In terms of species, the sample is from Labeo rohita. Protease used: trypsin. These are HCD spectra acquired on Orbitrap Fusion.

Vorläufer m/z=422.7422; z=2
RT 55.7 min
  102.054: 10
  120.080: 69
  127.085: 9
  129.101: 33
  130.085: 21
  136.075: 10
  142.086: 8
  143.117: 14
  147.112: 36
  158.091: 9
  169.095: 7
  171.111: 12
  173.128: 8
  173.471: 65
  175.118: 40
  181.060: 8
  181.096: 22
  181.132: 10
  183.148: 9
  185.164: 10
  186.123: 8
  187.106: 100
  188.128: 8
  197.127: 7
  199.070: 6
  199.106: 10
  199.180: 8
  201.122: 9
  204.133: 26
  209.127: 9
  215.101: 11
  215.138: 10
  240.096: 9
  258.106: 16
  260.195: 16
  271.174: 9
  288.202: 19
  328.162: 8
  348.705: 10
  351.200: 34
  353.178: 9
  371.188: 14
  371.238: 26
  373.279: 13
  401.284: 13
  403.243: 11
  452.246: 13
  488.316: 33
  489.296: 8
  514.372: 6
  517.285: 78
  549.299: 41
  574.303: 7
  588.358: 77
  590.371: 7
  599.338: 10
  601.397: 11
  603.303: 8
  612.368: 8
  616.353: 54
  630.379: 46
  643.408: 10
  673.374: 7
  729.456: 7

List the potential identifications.
DVEQLLK
ID confidence: high

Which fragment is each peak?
[(102.054, "Imm-E"), (129.101, "y1-18"), (130.085, "y1-17"), (147.112, "y1"), (187.106, "a2"), (215.101, "b2"), (260.195, "y2"), (353.178, "int. EQL-18"), (371.188, "int. EQL"), (373.279, "y3"), (612.368, "y5-18"), (630.379, "y5")]
Likely also present: RFVNVVPTFGK, 3+, precursor 421.91. Ions: y2 204.133, y3 351.200, b3 403.243, y4 452.246, b4 517.285, y5 549.299, b5 616.353